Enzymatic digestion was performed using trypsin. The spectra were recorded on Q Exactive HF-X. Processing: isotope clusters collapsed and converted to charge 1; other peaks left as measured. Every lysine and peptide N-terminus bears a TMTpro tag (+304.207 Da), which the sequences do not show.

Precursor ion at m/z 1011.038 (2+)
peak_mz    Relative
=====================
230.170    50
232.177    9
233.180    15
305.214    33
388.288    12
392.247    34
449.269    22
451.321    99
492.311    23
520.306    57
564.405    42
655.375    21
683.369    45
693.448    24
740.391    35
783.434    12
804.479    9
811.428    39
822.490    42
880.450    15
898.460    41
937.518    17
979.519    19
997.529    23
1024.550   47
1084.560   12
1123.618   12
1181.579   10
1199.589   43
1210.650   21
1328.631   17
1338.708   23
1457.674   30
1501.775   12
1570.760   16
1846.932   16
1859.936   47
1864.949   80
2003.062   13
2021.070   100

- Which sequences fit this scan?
    SGAYGASVSDEELK (prob. 99%)

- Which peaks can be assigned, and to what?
  451.321 (y1 +K) | 564.405 (y2 +L) | 693.448 (y3 +E) | 822.490 (y4 +E) | 937.518 (y5 +D) | 1024.550 (y6 +S) | 1123.618 (y7 +V) | 1210.650 (y8 +S) | 1338.708 (y10 +GA) | 1501.775 (y11 +Y) | 392.247 (b1 +S) | 449.269 (b2 +G) | 520.306 (b3 +A) | 683.369 (b4 +Y) | 740.391 (b5 +G) | 811.428 (b6 +A) | 898.460 (b7 +S) | 997.529 (b8 +V) | 1084.560 (b9 +S) | 1199.589 (b10 +D) | 1328.631 (b11 +E) | 1457.674 (b12 +E) | 1570.760 (b13 +L) | 804.479 (y4-18) | 880.450 (b7-18) | 979.519 (b8-18) | 1181.579 (b10-18) | 492.311 (a3) | 655.375 (a4) | 783.434 (a6) | 2021.070 (precursor) | 305.214 (cleaved tag)

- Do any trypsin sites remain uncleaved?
  It has none.

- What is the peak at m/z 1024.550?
  m/z: 1024.550 | Ion: y6 | Description: the last 6 residues (SDEELK), charge 1+

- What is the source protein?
  MICOS complex subunit MIC19 (CHCHD3, Q9NX63), residues 50 to 63.